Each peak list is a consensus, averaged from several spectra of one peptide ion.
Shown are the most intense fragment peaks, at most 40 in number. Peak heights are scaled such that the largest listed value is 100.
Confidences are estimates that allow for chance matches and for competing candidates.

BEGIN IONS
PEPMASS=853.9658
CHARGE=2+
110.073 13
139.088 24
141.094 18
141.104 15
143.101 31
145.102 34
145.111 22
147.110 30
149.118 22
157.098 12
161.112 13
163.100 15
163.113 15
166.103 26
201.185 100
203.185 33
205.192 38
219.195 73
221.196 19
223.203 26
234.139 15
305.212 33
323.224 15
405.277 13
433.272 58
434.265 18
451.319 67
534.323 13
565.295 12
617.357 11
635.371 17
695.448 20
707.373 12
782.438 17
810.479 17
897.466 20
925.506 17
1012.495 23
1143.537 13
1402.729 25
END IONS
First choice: [+304.2054]-QTTFN[+0.9840]DMIK[+304.2054], 99%
Chemical formula: C61[13C]14H123N17[15N]2O23S; Calculated mass: 1705.9170 Da; Share of listed intensity explained: 33%; Organism: Escherichia coli; Stretches of unproven order: none
Peaks accounted for: cleaved tag = 305.212 | a1 = 405.277 | b1 = 433.272 | y1 = 451.319 | b2 = 534.323 | b3-H2O = 617.357 | b3 = 635.371 | y3 = 695.448 | b4 = 782.438 | y4 = 810.479 | b5 = 897.466 | y5 = 925.506 | b6 = 1012.495 | b7 = 1143.537

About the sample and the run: The sample was taken from Escherichia coli. Peptide fragmentation: HCD.